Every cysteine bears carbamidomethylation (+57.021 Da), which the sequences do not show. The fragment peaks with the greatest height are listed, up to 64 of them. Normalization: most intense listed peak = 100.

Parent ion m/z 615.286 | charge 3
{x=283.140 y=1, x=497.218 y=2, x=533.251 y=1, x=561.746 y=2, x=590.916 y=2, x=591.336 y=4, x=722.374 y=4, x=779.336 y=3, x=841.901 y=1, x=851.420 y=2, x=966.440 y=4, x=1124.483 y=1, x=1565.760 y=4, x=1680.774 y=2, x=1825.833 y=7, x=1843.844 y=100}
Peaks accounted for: 591.336 (y4) | 722.374 (y5 +M) | 851.420 (y6 +E) | 966.440 (y7 +D) | 533.251 (y8²⁺ +V) | 1565.760 (y12) | 1680.774 (y13 +D) | 779.336 (b6) | 497.218 (b8²⁺ +VD) | 561.746 (b9²⁺ +E) | 1843.844 (parent)
Match: YDGKWEVDEMK[hydroxyisobutyryl]ETK
Posterior probability: 0.85
Modifications: hydroxyisobutyrylation on K11 | Molecular formula: C81H122N18O29S | Calculated monoisotopic mass: 1842.8346 Da | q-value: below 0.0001 | Protein match: Calnexin (Canx, P35564) | Organism: Mus musculus

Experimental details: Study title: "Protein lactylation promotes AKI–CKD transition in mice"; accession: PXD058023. Material from Mus musculus was analysed. Sample conditions: material: kidney. Enzyme: trypsin. The instrument used was timsTOF Pro. The peak lists were processed by MaxQuant, which moves fragments of known charge to their 1+ m/z.